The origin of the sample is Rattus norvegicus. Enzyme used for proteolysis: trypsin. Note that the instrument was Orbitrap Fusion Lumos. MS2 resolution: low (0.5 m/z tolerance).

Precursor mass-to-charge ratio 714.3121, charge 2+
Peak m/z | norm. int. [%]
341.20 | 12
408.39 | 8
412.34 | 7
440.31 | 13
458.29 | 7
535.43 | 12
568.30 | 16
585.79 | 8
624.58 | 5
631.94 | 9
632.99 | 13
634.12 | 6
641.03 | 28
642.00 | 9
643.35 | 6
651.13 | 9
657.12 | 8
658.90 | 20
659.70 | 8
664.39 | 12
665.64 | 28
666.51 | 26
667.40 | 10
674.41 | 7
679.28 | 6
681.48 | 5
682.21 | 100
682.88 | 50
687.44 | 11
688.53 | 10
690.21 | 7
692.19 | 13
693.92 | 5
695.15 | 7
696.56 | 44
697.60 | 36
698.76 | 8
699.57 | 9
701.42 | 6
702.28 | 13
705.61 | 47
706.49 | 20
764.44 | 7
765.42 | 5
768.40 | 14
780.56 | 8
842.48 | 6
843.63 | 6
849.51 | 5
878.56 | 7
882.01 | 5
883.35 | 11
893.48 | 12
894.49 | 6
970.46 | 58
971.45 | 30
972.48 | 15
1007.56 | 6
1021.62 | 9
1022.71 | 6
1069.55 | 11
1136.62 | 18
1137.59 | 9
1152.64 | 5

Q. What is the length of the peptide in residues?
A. Peptide length = 13 residues.

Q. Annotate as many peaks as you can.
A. 408.39 y3 +TC(cam)K, 568.30 y4 +C(cam), 768.40 y6 +TV, 883.35 y7 +D, 970.46 y8 +S, 1069.55 y9 +V, 535.43 y9^2, 458.29 b5, 341.20 b4-H2O, 440.31 b5-H2O, 842.48 b9-H2O, 705.61 precursor-H2O^2, 971.45 y8 iso1

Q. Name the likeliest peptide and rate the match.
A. EGTAVSDTVC(cam)TC(cam)K 99%

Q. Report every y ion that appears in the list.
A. y3, y4, y6, y7, y8 and y9.

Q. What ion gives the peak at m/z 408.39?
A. The peak at m/z 408.39 belongs to y3, i.e. the last 3 residues (TCK), charge 1+.